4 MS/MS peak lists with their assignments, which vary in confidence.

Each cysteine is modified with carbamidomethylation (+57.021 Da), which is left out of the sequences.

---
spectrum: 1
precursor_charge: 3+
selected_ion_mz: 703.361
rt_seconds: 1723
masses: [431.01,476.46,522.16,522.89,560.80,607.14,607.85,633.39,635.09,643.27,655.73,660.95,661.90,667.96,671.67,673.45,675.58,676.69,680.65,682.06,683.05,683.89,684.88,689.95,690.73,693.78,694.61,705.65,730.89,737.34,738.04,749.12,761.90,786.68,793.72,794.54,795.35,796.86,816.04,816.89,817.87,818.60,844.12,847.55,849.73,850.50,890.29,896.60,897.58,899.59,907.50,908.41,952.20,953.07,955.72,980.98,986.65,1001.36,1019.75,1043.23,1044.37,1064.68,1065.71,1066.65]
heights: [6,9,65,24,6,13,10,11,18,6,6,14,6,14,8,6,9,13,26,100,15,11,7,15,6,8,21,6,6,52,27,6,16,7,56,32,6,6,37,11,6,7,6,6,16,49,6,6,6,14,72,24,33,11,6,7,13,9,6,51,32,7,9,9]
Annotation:
633.39  y6
1043.23  y11
680.65  y14^2
737.34  y15^2
793.72  y16^2
850.50  y17^2
907.50  y18^2
635.09  b5
952.20  b8
522.16  y11^2 or b4
607.14  y13^2 or a5
953.07  b8 iso1
1044.37  y11 iso1
Sequence: MM[+31.9898]NLIIM[+15.9949]GLPGAGKGTQAEK, 0.50; M[+31.9898]MNLIIM[+15.9949]GLPGAGKGTQAEK, 0.35
Positional isomers that this scan does not fully resolve.
Neutral mass: 2107.061 Da

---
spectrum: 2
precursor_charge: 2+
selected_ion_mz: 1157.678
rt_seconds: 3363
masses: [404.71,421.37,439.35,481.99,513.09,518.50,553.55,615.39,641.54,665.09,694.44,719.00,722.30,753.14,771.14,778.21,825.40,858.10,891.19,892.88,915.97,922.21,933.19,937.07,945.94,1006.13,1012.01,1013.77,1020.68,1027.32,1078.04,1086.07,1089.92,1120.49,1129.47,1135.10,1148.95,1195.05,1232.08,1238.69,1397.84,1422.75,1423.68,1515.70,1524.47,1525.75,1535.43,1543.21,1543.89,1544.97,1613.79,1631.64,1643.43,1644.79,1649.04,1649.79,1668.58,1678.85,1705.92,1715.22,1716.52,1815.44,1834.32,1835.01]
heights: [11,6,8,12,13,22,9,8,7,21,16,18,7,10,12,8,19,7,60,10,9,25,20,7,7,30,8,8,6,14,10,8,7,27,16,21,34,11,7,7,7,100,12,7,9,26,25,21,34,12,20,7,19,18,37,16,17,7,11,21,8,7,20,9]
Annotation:
665.09  y6
778.21  y7
891.19  y8
1006.13  y9
858.10  y16^2
1020.68  y19^2
1078.04  y20^2
771.14  b8
1422.75  b14
1649.04  b16
1705.92  b17
945.94  b19^2
1525.75  y14-17
937.07  b19-18^2
1148.95  precursor-17^2
1423.68  b14 iso1
Sequence: GTDILVATPGRLLDLIGQGYIK as its M+1 isotope, 0.99
Neutral mass: 2313.341 Da (M+1 peak)

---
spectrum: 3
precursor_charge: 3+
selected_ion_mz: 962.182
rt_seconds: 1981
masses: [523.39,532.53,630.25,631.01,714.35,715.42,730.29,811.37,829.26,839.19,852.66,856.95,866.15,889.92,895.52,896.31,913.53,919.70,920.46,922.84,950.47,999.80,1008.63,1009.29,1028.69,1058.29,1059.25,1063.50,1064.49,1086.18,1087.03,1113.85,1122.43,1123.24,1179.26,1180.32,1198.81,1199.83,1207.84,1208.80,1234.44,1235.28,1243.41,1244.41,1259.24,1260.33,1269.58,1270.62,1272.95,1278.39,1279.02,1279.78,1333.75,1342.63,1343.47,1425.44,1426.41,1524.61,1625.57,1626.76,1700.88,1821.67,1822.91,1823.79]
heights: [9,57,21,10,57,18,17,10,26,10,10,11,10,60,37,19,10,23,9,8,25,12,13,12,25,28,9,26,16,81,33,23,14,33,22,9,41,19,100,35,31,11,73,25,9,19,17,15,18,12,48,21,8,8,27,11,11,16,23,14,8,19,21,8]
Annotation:
714.35  y6
829.26  y7
1063.50  y9
532.53  y9^2
630.25  y11^2
730.29  y13^2
866.15  y15^2
922.84  y16^2
1008.63  y18^2
1058.29  y19^2
1122.43  y20^2
1179.26  y21^2
1207.84  y22^2
1243.41  y23^2
1279.02  y24^2
895.52  y25^3
1524.61  b15
1028.69  b20^2
1086.18  b21^2
1272.95  b24^2
811.37  y7-18
856.95  y15-18^2
1198.81  y22-18^2
1333.75  y25-18^2
913.53  y16-18^2 or b26^3
1342.63  y25^2 or y12-18
715.42  y6 iso1
1064.49  y9 iso1
Sequence: SLQAAGLEVTAIRDVTPVPHN[+0.9840]GCRPPK, 0.98
Neutral mass: 2883.524 Da

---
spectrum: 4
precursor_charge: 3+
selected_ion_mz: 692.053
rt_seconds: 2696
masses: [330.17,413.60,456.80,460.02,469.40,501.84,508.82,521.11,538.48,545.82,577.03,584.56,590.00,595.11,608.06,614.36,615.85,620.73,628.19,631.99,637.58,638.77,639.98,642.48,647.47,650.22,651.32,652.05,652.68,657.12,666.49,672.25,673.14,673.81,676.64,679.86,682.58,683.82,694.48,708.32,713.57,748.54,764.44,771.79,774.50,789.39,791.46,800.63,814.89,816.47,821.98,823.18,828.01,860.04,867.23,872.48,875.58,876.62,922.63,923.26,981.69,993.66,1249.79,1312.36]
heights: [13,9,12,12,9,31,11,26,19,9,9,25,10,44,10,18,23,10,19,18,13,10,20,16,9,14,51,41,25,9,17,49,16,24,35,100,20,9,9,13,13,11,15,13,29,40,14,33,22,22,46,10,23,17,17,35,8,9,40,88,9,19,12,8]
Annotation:
676.64  y6
789.39  y7
595.11  y10^2
651.32  y11^2
708.32  y12^2
764.44  y13^2
821.98  y14^2
872.48  y15^2
923.26  y16^2
615.85  y16^3
330.17  b3
Sequence: DLTTDLLINERIVTTEAR as its M+1 isotope, 0.99
Neutral mass: 2073.137 Da (M+1 peak)

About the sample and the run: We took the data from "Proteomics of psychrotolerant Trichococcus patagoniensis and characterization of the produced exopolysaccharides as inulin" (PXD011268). The biological source of the sample is Trichococcus patagoniensis. The protease here was trypsin. Fragmentation: CID; instrument: LTQ Orbitrap. Fragments were measured at unit resolution, so match them within 0.5 m/z.